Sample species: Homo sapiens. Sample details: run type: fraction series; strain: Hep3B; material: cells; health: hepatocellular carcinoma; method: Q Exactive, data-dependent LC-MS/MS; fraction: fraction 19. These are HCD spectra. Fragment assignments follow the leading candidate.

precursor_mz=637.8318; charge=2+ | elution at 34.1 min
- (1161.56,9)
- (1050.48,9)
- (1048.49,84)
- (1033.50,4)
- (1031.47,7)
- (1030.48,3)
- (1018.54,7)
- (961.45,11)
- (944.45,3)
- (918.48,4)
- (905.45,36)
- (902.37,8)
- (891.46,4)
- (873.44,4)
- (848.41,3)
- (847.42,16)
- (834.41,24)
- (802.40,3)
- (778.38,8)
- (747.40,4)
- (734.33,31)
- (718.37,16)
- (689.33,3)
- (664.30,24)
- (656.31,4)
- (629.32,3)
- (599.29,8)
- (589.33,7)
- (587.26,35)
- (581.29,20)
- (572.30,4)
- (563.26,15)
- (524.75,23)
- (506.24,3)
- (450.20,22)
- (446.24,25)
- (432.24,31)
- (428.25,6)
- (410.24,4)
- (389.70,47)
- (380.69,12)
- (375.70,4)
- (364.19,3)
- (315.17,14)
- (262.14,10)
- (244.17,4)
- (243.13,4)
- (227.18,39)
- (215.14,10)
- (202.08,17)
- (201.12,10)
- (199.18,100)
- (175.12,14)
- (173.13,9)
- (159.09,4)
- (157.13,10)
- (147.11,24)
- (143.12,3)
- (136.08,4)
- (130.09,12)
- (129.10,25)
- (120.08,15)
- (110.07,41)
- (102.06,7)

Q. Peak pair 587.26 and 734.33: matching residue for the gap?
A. For a gap of 147.07, the match is phenylalanine (F), with residue mass 147.07.

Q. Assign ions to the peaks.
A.
147.11	y1 +K
262.14	y2 +D
450.20	y4 +GM
587.26	y5 +H
734.33	y6 +F
847.42	y7 +L
961.45	y8 +N
1048.49	y9 +S
524.75	y9++
1161.56	y10 +L
581.29	y10++
227.18	b2 +LL
428.25	b4 +SN
129.10	y1-H2O
130.09	y1-NH3
1030.48	y9-H2O
1031.47	y9-NH3
410.24	b4-H2O
199.18	a2
629.32	parent-NH3++
173.13	internal LS-CO
201.12	internal LS
202.08	internal SN
315.17	internal LSN
110.07	Imm-H
120.08	Imm-F

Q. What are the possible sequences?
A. LLSNLFHGMDK
Confidence: 0.99

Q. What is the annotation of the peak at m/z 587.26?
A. m/z 587.26 is labelled y5, which refers to the last 5 residues (HGMDK), charge 1+.

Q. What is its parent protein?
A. Eukaryotic translation initiation factor 3 subunit M (EIF3M, Q7L2H7), residues 105 to 115.

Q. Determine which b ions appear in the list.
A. b2 and b4.

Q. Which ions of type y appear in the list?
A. y1, y2, y4, y5, y6, y7, y8, y9 and y10.